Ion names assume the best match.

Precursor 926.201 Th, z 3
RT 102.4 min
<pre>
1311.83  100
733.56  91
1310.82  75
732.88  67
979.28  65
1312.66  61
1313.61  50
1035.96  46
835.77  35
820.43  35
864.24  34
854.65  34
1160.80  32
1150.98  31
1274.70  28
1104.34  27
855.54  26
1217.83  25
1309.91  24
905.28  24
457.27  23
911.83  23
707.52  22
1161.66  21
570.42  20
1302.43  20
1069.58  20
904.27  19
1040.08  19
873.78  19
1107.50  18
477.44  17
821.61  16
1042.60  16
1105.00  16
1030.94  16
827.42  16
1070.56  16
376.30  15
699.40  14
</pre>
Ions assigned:
y1 +K[TMT6plex]	376.30
y2 +T	477.44
y4 +TE	707.52
y5 +I	820.43
y8 +GMV	1107.50
y9^2+ +K[TMT6plex]	732.88
y11^2+ +QD	854.65
y14^2+ +QLE	1040.08
y15^2+ +E	1104.34
y16^2+ +I	1160.80
b2 +[TMT6plex]-NL	457.27
b3 +I	570.42
b4 +E	699.40
b5 +Q	827.42
b7 +LE	1069.58
b10^2+ +QDK[TMT6plex]	835.77
b11^2+ +G	864.24
b13^2+ +MV	979.28
b14^2+ +I	1035.96
b16^2+ +TE	1150.98
y5 isotope	821.61
b7 isotope	1070.56
Peptide candidates:
1. [TMT6plex]-NLIEQLEQDK[TMT6plex]GMVITETK[TMT6plex], probability 0.99
Chemical formula: C113[13C]12H213N26[15N]3O38S; Theoretical neutral mass: 2775.5661 Da; Bonds covered: 12 of 17; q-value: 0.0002; Source protein: Golgin subfamily A member 4 (Golga4, Q91VW5); Residues: 373-390; Order not shown by the fragments: N1-L2, L6-E7, Q8-D9, M12-V13, T15-E16

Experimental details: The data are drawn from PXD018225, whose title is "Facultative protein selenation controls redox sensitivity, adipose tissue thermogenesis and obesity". In terms of species, the sample is from Mus musculus. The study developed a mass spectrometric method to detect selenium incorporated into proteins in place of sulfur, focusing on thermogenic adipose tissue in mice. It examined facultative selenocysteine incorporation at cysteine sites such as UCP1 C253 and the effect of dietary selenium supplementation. The peptides result from digestion with trypsin. The measurements used LTQ Orbitrap Velos as the mass spectrometer and CID for fragmentation. Fragments were measured at unit resolution, so match them within 0.5 m/z.